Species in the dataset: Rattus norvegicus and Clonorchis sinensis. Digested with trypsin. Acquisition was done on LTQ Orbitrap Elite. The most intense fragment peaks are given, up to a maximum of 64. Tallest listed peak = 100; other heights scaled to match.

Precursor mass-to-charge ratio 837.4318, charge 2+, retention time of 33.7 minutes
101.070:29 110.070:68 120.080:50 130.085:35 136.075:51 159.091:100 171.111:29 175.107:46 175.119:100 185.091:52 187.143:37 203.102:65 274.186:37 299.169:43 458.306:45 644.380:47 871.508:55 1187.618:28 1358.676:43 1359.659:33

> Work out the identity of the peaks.
159.091	W immonium
171.111	internal-IG
175.107	a_2
175.119	y_1
185.091	b_2-H2O
203.102	b_2
274.186	y_2
458.306	y_4
644.380	y_5
871.508	y_7
1187.618	y_10
1358.676	y_12

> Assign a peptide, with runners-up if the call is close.
TTIGNSNDNLWAIVR
Probability correct: 0.99

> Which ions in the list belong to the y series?
y1, y2, y4, y5, y7, y10 and y12.

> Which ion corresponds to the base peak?
Identity of m/z 159.091: W immonium - the immonium ion of tryptophan.